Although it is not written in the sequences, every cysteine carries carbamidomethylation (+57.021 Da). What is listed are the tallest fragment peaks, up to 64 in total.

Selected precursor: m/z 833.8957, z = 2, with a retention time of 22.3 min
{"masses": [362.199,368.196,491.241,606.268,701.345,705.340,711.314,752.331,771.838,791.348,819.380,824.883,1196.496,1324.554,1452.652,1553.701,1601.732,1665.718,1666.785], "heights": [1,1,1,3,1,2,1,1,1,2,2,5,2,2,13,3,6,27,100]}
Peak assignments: 362.199: y3 | 491.241: y4 | 606.268: y5 | 701.345: b6 | 705.340: y6 | 752.331: b13-NH3 2+ | 819.380: y7 | 824.883: p-H2O 2+ | 1196.496: y10 | 1324.554: y11 | 1452.652: y12 | 1553.701: y13 | 1666.785: p
Putative peptide: LTKQDDFNVDENTK
Assignment confidence: near certain
Next best: none close
Formula: C70H111N19O28
Calculated mass: 1665.7846 Da
Explained intensity: 78%
Bond coverage: 10 of 13
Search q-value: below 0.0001

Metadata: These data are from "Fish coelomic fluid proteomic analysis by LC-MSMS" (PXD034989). The proteins underwent trypsin digestion. For these measurements the instrument was timsTOF Pro.